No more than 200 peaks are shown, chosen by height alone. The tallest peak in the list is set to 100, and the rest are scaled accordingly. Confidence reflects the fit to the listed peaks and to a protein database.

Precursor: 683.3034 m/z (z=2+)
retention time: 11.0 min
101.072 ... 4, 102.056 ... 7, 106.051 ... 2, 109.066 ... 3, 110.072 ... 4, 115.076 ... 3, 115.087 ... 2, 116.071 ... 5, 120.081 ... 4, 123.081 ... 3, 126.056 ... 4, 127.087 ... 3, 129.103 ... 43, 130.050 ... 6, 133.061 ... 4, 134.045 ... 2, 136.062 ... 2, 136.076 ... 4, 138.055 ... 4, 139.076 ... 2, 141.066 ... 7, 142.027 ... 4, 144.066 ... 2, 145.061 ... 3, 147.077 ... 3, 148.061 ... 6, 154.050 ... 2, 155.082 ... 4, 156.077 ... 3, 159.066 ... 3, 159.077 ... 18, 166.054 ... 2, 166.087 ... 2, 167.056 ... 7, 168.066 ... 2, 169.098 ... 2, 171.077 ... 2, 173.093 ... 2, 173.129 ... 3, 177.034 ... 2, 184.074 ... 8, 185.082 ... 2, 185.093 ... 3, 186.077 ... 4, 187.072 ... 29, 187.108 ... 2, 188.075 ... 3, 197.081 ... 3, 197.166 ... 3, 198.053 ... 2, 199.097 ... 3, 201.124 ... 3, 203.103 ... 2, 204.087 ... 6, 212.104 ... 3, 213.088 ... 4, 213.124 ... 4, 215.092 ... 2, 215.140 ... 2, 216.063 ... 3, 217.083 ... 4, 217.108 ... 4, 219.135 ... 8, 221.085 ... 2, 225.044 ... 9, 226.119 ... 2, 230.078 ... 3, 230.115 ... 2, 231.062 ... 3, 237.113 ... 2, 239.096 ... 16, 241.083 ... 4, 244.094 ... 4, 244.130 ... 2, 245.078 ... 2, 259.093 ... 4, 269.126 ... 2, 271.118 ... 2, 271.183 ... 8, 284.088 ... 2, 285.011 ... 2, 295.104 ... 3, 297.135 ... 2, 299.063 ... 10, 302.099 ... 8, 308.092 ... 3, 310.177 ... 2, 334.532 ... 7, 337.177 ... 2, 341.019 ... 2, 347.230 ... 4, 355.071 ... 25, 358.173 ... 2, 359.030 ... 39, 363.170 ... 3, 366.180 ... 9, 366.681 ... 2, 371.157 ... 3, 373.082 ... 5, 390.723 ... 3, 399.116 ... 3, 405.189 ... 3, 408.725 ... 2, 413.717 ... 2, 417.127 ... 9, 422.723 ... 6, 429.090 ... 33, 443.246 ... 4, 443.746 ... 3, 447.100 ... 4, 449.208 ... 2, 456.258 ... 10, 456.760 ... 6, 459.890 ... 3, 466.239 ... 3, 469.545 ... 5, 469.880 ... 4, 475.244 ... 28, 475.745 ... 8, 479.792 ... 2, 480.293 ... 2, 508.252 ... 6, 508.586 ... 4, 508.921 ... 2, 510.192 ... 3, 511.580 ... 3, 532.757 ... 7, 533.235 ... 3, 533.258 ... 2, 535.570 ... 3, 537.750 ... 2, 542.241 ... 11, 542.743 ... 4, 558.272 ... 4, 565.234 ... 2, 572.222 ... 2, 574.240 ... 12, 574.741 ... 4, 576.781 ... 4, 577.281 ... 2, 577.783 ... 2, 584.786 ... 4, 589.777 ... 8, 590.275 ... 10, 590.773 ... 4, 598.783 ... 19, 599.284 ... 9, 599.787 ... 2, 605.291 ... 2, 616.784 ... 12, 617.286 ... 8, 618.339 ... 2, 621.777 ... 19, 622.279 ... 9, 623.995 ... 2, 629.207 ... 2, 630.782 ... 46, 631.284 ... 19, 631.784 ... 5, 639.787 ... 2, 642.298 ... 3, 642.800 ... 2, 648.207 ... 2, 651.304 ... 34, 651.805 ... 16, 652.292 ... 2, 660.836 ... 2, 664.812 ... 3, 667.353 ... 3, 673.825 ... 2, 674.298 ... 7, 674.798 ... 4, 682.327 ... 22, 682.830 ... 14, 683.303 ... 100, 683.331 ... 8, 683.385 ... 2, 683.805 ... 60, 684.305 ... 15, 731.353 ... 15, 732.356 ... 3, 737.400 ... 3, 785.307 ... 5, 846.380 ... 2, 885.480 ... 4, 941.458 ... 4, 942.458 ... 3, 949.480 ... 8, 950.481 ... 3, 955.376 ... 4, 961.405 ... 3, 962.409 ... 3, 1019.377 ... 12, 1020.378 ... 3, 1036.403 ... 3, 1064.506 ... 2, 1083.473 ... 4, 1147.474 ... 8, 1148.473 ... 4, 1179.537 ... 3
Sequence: GEDDPDRSM(ox)KLS [0.99]
Elemental formula: C53H88N16O24S
Calculated monoisotopic mass: 1364.5878 Da
Mass error: +3.2 ppm
Bond coverage: 8 of 11
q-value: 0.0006
Protein: Chromogranin-A (Chga, P26339)
Species: Mus musculus
Residues whose order the peaks leave open: G1-E2, P5-D6, S8-M9
Fragment annotation:
m/z 102.056: E immonium
m/z 106.051: y_1+
m/z 159.077: a_2+
m/z 187.072: b_2+
m/z 188.075: b_2+ iso1
m/z 201.124: y_2-H2O+
m/z 219.135: y_2+
m/z 284.088: b_3-H2O+
m/z 302.099: b_3+
m/z 347.230: y_3+
m/z 363.170: SM(ox)K internal
m/z 399.116: b_4-H2O+
m/z 417.127: b_4+
m/z 443.246: y_8-CH4SO++
m/z 443.746: y_8-CH4SO++ iso1
m/z 466.239: y_8-H2O++
m/z 475.244: y_8++
m/z 475.745: y_8++ iso1
m/z 510.192: b_9++
m/z 532.757: y_9++
m/z 533.258: y_9++ iso1
m/z 558.272: y_10-CH4SO++
m/z 565.234: b_10-H2O++
m/z 574.240: b_10++
m/z 574.741: b_10++ iso1
m/z 590.275: y_10++
m/z 590.773: y_10++ iso1
m/z 621.777: b_11-H2O++
m/z 622.279: b_11-H2O++ iso1
m/z 629.207: b_6+
m/z 630.782: b_11++
m/z 631.284: b_11++ iso1
m/z 631.784: b_11++ iso2
m/z 651.304: precursor-CH4SO++
m/z 651.805: precursor-CH4SO++ iso1
m/z 674.298: precursor-H2O++
m/z 674.798: precursor-H2O++ iso1
m/z 683.303: precursor++
m/z 683.805: precursor++ iso1
m/z 684.305: precursor++ iso2
m/z 731.353: PDRSM(ox)K internal
m/z 732.356: PDRSM(ox)K internal iso1
m/z 737.400: y_6+
m/z 785.307: b_7+
m/z 885.480: y_8-CH4SO+
m/z 949.480: y_8+
m/z 950.481: y_8+ iso1
m/z 955.376: b_9-CH4SO+
m/z 1019.377: b_9+
m/z 1020.378: b_9+ iso1
m/z 1064.506: y_9+
m/z 1083.473: b_10-CH4SO+
m/z 1147.474: b_10+
m/z 1148.473: b_10+ iso1
m/z 1179.537: y_10+
Apparently also in the isolation window: GPGGPGGAGGARGGAGGGP/2 at m/z 682.33, with y_1+ 116.071, b_2+ 155.082, y_2+ 173.093, b_3+ 212.104, y_3+ 230.115, b_4+ 269.126, y_5+ 358.173, b_5+ 366.180, y_13+ 941.458

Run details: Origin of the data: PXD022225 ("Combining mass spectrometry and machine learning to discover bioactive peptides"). Taxonomy: Mus musculus. Sample details: material: brain; strain: C57BL/KS; genotype: Lepr db/+; health: lean control; time: age 15 weeks. No protease step here; the peptides were measured undigested. Fragmentation = HCD.